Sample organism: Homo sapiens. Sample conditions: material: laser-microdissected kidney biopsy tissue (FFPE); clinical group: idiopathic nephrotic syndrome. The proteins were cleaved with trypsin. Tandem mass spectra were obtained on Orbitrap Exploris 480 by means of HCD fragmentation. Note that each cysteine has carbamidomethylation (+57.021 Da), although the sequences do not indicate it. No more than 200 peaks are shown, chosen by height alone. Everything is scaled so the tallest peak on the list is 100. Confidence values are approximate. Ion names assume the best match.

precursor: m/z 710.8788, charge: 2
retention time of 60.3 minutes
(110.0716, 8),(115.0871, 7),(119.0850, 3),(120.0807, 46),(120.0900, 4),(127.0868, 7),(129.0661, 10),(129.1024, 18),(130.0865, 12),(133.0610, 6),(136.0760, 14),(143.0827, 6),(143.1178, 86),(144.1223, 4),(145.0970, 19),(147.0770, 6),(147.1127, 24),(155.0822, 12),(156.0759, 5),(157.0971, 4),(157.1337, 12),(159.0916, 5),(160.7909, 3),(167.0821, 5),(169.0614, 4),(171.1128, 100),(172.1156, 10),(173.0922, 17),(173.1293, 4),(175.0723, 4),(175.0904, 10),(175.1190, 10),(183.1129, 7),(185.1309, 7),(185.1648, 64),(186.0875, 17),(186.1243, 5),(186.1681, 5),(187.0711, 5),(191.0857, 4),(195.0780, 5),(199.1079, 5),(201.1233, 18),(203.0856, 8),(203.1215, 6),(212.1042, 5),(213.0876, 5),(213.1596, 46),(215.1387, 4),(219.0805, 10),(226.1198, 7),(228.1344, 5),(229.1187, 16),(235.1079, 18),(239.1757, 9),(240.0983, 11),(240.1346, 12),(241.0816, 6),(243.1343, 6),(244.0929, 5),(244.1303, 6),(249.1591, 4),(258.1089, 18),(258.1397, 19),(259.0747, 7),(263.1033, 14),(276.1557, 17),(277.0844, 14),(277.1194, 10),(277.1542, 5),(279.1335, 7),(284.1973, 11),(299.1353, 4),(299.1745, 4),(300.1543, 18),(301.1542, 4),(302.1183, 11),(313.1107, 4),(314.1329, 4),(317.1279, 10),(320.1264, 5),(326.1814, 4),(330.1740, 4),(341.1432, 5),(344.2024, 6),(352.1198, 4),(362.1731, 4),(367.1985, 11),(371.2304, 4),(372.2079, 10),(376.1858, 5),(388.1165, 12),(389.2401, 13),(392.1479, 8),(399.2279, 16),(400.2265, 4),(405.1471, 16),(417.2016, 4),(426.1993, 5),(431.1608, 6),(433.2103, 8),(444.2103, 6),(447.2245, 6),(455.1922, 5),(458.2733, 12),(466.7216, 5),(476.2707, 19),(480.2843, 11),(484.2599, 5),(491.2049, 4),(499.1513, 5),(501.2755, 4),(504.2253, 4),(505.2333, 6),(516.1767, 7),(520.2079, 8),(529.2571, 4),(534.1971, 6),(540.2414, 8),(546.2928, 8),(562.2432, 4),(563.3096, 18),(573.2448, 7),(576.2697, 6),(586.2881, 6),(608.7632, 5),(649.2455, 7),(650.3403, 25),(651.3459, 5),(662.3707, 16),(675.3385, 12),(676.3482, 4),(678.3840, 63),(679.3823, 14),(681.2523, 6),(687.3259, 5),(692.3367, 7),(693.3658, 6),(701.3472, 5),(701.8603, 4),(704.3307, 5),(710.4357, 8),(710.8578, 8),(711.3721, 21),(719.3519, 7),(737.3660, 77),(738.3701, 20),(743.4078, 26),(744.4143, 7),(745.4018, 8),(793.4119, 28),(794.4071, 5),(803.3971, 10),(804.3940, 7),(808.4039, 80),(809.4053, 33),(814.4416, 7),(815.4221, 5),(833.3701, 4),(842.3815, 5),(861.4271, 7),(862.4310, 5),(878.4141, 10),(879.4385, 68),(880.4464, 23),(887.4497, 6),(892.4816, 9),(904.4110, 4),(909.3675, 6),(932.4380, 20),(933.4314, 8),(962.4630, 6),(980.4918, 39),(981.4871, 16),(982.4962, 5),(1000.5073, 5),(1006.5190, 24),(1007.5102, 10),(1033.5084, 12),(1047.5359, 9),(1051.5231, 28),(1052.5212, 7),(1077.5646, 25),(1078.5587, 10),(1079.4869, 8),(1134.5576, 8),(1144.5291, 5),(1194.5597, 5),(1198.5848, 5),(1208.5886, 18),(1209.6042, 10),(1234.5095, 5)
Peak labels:
ion	m/z
y1 +K	147.1127
y3 +GY	367.1985
y4 +I	480.2843
y6 +PT	678.3840
y7 +D	793.4119
y8 +V	892.4816
y9 +N	1006.5190
y10 +A	1077.5646
y11 +M	1208.5886
b2 +LV	213.1596
b3 +M	344.2024
y1-H2O	129.1024
y1-NH3	130.0865
y5-H2O	563.3096
a2	185.1648
internal DPT	314.1329
internal MAN	317.1279
internal NVDP	426.1993
immonium Y	136.0760
a2 isotope	186.1681
y6 isotope	679.3823
y10 isotope	1078.5587
Matches:
1) LVMANVDPTIGYK, probability 99%
Elemental formula: C64H105N15O19S; Calculated mass: 1419.7432 Da; Bond coverage: 9 of 12; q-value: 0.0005; Organism: Homo sapiens; Cleavage: one end was not made by the enzyme; Residues the ladder does not order: L1-V2, P8-T9, G11-Y12